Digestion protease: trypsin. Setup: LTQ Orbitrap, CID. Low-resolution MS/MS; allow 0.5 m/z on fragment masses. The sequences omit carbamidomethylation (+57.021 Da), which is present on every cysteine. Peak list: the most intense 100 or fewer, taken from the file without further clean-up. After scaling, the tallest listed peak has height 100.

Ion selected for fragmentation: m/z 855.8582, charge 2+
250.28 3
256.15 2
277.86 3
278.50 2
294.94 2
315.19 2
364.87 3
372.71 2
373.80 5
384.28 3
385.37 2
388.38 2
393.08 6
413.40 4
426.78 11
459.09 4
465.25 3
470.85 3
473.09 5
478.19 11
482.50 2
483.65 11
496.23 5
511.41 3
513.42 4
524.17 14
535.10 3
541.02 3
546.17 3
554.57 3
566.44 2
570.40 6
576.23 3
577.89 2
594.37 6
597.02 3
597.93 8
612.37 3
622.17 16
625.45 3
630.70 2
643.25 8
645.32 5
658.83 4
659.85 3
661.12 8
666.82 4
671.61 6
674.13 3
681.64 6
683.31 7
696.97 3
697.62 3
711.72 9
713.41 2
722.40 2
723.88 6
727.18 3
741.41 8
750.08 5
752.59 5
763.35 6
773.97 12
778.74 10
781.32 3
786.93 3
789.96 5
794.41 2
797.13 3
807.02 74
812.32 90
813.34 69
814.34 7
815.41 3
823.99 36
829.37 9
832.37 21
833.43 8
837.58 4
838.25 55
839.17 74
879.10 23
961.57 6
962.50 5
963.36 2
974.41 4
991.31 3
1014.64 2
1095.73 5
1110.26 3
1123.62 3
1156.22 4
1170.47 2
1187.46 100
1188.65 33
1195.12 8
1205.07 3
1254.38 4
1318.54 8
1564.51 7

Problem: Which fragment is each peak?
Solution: 294.94 = b3-H3PO4, 393.08 = b3, 524.17 = b4, 622.17 = y5, 781.32 = b7-H3PO4, 807.02 = prec-H3PO4++, 832.37 = y7, 833.43 = y7 isotope, 879.10 = b7, 991.31 = b9-H3PO4, 1170.47 = y10-NH3, 1187.46 = y10, 1188.65 = y10 isotope, 1318.54 = y11, 1564.51 = b13

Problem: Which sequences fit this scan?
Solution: S[+79.9663]PQMPEEPLDM[+15.9949]NVK
ID confidence: very high